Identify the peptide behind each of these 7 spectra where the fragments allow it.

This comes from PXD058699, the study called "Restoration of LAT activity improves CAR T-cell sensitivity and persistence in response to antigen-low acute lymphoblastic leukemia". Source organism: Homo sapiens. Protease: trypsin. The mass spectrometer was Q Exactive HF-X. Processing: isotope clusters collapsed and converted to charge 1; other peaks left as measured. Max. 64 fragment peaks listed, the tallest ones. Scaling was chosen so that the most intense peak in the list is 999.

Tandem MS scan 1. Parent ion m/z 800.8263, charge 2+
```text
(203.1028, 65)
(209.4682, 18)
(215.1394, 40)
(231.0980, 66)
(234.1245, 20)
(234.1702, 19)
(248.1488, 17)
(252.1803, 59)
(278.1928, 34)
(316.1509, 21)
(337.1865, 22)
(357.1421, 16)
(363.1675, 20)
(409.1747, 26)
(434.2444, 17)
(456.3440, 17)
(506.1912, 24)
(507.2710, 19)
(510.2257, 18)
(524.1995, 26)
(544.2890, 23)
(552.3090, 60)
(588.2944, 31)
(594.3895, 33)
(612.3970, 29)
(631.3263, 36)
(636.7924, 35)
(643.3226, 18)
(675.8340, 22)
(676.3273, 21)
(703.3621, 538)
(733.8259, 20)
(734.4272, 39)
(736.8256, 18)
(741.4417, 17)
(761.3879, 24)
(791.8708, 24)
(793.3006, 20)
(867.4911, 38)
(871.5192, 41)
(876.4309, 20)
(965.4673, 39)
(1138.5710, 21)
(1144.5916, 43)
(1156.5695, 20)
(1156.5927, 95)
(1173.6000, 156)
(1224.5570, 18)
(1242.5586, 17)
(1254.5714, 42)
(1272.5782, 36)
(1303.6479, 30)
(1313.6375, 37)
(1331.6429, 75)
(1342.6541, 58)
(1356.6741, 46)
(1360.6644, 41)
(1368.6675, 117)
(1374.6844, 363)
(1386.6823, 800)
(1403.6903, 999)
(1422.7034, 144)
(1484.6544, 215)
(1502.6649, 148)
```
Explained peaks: 231.10: b2, 203.10: a2, 965.47: y8-H3PO4, 1272.58: y11-H3PO4, 636.79: y11-H3PO4(2+), 612.40: y5-H3PO4, 793.30: b8-H3PO4, 456.34: y3, 741.44: y6-H3PO4, 357.14: b4-H2O
Proposed peptide: TESGYGS(ph)ESS(ph)LR(+6)R(+6)
Certainty: very low, 15%
Other contenders: TES(ph)GYGSESS(ph)LR(+6)R(+6) - very low, 15%; TES(ph)GYGSES(ph)SLR(+6)R(+6) - very low, 10%; TESGYGS(ph)ES(ph)SLR(+6)R(+6) - very low, 10%; other - low, 50%
The peaks do not settle the modification site.
Precursor neutral mass: 1599.638 Da

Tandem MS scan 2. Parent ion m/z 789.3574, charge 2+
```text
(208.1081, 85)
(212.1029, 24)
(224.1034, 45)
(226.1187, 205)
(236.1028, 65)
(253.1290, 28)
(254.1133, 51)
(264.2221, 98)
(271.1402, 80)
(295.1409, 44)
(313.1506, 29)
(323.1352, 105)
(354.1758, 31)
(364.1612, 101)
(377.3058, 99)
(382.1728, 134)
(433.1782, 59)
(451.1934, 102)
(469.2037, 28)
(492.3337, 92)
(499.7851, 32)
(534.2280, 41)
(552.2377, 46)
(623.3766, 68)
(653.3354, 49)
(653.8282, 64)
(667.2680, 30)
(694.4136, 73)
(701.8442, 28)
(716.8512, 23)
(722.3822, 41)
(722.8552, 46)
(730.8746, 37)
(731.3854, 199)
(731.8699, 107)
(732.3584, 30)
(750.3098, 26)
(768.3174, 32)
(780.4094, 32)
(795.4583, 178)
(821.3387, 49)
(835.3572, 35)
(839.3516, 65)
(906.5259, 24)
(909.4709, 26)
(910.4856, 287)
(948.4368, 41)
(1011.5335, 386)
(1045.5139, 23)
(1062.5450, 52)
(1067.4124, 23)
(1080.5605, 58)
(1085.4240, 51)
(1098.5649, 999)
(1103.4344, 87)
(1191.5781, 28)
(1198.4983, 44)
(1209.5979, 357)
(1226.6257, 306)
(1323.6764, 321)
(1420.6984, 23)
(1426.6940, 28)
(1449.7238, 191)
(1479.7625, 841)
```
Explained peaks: 1098.56: y10, 1011.53: y9, 1209.60: y11-NH3, 1323.68: y12, 1226.63: y11, 910.49: y8, 226.12: int. PQ, 795.46: y7, 382.17: b4-H3PO4, 377.31: y3, 264.22: y2, 492.33: y4, 1103.43: b11-H3PO4, 694.41: y6, 623.38: y5, 653.83: y12-NH3(2+), 1080.56: y10-H2O, 254.11: b3-H3PO4, 653.34: y12-H2O(2+), 295.14: int. PQS-H2O, 313.15: int. PQS, 469.20: b5-H3PO4
Proposed peptide: SS(ph)PQSTDTAMDLLK(+4)
Certainty: low, 50%
Other contenders: S(ph)SPQSTDTAMDLLK(+4) - low, 45%
The peaks do not settle the modification site.
Protein match: HMG domain-containing protein 4 (HMGXB4, Q9UGU5); Residues: 101-114; Taxon: Homo sapiens; Precursor neutral mass: 1576.700 Da

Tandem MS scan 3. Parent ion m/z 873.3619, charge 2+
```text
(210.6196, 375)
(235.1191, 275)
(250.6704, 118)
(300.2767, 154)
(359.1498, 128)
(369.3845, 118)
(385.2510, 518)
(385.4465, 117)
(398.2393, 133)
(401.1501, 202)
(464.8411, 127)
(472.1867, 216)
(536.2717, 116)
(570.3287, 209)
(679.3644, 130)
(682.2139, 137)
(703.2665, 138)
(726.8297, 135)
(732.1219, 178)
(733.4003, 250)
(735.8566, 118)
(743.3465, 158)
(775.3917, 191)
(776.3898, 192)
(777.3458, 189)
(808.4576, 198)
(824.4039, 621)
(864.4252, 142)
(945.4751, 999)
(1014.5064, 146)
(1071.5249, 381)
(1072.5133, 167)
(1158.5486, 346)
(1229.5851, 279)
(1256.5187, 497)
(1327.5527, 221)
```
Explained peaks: 945.48: y8, 385.25: y3, 1256.52: y11, 1071.52: y10-H3PO4, 1158.55: y11-H3PO4, 1229.59: y12-H3PO4, 235.12: int. PH, 733.40: y6, 1327.55: y12, 472.19: b5-H2O, 570.33: y5, 401.15: b4-H2O, 1014.51: y9-H3PO4, 703.27: b8-H3PO4, 536.27: y10-H3PO4(2+)
Proposed peptide: ADMTASGS(ph)PDYGQPHK(+4)
Certainty: high, 95%
Elemental formula: C69H101[2H]4N20O29PS; Error: +1.5 ppm; Cleavages seen: 6 of 15; Protein match: Friend leukemia integration 1 transcription factor (FLI1, Q01543); Residues: 32-47; Taxon: Homo sapiens; Precursor neutral mass: 1744.709 Da; Order not shown by the fragments: A1-T4, S6-S8, P9-D10, G12-Q13, P14-K16

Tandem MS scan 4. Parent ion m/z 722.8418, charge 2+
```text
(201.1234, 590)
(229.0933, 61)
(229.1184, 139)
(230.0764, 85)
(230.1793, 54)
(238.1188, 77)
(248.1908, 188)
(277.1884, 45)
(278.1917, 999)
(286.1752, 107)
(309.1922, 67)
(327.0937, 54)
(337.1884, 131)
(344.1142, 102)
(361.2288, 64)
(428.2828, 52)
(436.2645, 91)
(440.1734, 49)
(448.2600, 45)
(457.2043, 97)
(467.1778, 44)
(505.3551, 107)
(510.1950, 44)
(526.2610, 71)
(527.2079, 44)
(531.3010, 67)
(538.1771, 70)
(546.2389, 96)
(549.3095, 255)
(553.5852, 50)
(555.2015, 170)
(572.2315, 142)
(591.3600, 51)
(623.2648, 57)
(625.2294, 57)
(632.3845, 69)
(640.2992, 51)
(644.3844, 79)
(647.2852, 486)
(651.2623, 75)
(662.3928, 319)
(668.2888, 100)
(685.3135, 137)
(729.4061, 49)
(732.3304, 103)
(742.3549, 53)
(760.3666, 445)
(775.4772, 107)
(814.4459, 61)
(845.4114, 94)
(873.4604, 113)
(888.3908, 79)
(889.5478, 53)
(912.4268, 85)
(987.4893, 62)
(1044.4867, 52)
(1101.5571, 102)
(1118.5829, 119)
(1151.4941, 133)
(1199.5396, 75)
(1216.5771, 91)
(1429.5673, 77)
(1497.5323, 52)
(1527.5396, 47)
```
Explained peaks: 278.19: y2, 201.12: a2, 647.29: y5, 760.37: y6, 662.39: y6-H3PO4, 549.31: y5-H3PO4, 555.20: b5-NH3, 572.23: b5, 229.12: b2, 685.31: b6, 1118.58: y10-H3PO4, 873.46: y7, 775.48: y7-H3PO4, 1101.56: y9, 668.29: b6-NH3, 457.20: int. IDNN, 546.24: y4, 1216.58: y10, 230.08: int. DN, 1199.54: y10-NH3, 361.23: y3-H3PO4, 987.49: y8, 229.09: int. NN, 742.35: y6-H2O, 440.17: b4-H2O, 448.26: y4-H3PO4
Proposed peptide: DIDNNLITST(ph)PR(+6)
Certainty: high, 95%
Elemental formula: C50[13C]6H96N17O25P; Error: -0.8 ppm; Cleavages seen: 8 of 11; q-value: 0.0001; Protein match: CTD small phosphatase-like protein 2 (CTDSPL2, Q05D32); Residues: 77-88; Taxon: Homo sapiens; Precursor neutral mass: 1443.669 Da; Order not shown by the fragments: D1-I2, S9-T10, P11-R12

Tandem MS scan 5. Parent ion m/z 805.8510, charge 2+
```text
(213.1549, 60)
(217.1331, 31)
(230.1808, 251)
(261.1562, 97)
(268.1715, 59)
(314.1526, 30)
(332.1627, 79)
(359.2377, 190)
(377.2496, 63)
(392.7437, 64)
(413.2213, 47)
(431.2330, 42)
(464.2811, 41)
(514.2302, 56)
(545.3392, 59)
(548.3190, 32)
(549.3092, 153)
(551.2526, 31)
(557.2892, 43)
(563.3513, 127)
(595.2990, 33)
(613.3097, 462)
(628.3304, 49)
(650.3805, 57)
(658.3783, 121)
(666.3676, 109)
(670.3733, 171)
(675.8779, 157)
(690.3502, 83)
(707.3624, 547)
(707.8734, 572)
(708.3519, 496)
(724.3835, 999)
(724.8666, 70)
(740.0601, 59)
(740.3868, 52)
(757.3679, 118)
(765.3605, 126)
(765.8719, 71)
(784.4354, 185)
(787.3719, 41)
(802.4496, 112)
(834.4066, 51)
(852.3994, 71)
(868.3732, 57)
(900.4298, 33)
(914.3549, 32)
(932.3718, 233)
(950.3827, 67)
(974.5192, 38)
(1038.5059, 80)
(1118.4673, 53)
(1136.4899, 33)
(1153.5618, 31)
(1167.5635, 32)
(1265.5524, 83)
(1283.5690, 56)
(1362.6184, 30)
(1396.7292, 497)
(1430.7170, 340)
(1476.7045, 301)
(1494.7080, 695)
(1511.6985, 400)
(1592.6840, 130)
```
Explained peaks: 613.31: y5, 230.18: b2, 359.24: b3-H2O, 549.31: y5-CH4SO, 563.35: b5, 950.38: y8-H3PO4, 377.25: b3, 213.15: b2-NH3, 545.34: b5-H2O, 268.17: y2, 650.38: b6, 464.28: b4, 595.30: y5-H2O
Proposed peptide: K(+4)PFSVSS(ph)T(ph)PTM(ox)SR(+6)
Certainty: moderate, 80%
Other contenders: K(+4)PFSVS(ph)ST(ph)PTM(ox)SR(+6) - very low, 10%; K(+4)PFSVS(ph)S(ph)TPTM(ox)SR(+6) - very low, 10%
The peaks do not settle the modification site.
Protein match: TATA element modulatory factor (TMF1, P82094); Residues: 922-934; Taxon: Homo sapiens; Precursor neutral mass: 1609.687 Da

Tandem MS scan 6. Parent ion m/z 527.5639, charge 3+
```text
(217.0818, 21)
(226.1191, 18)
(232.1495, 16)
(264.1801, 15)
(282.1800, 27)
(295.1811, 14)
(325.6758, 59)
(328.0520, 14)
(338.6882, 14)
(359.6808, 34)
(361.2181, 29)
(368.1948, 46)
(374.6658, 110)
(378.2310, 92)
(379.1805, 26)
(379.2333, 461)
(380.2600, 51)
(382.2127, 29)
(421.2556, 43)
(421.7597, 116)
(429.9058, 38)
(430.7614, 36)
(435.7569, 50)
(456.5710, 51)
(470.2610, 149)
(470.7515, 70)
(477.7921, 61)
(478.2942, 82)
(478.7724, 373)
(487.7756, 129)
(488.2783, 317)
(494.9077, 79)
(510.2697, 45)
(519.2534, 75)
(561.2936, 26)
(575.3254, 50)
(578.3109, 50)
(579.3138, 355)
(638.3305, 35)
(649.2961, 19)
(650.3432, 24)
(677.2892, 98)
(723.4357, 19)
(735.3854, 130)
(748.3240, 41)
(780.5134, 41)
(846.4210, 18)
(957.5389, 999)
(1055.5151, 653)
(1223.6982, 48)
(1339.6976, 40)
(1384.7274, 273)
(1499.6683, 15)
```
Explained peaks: 735.39: y6, 374.67: b6-H3PO4(2+), 494.91: p-H3PO4(3+), 368.19: y6(2+), 510.27: y4, 748.32: b6-H3PO4, 638.33: y5, 359.68: y6-NH3(2+), 382.21: y3, 295.18: y2
Proposed peptide: TR(+6)HS(ph)PT(ph)PQQSNR(+6)
Certainty: moderate, 80%
Other contenders: T(ph)R(+6)HSPT(ph)PQQSNR(+6) - very low, 10%
The peaks do not settle the modification site.
Protein match: Serine/arginine repetitive matrix protein 1 (SRRM1, Q8IYB3); Residues: 411-422; Taxon: Homo sapiens; Precursor neutral mass: 1579.670 Da

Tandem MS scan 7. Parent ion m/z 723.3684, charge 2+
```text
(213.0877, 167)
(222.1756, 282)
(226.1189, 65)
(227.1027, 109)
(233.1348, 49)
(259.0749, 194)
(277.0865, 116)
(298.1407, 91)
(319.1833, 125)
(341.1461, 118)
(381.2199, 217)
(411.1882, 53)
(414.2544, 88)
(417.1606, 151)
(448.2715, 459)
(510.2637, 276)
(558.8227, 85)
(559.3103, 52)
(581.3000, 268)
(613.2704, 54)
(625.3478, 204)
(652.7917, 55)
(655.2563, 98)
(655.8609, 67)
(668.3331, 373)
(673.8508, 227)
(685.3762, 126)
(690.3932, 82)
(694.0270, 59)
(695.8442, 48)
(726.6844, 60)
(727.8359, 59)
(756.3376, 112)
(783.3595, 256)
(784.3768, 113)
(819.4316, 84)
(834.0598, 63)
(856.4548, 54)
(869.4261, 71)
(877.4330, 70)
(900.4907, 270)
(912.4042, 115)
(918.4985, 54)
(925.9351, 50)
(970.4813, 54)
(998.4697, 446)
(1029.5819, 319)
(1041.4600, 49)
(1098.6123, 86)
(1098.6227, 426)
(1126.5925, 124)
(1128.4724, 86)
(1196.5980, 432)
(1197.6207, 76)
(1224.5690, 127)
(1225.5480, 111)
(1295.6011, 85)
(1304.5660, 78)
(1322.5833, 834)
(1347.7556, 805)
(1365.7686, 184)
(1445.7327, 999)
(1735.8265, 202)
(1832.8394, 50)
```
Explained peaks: 1445.73: p, 448.27: y4, 998.47: b8, 1029.58: y9, 222.18: y2, 900.49: b8-H3PO4, 417.16: b3, 1224.57: b10, 319.18: b3-H3PO4, 1126.59: b10-H3PO4, 756.34: b6, 298.14: int. PEA, 1098.61: y10-H3PO4, 1295.60: b11, 690.39: y6, 1197.62: b11-H3PO4, 869.43: b7, 559.31: y5-H2O, 233.13: b2-NH3
Proposed peptide: SR(+6)S(ph)PLELEPEAK(+4)
Certainty: very high, 98%
Elemental formula: C52[13C]6H95[2H]4N16O24P; Error: +1.0 ppm; Cleavages seen: 6 of 11; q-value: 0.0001; Protein match: DNA damage-binding protein 2 (DDB2, Q92466); Residues: 24-35; Taxon: Homo sapiens; Precursor neutral mass: 1444.722 Da; Order not shown by the fragments: S1-S3, P4-E6, P9-E10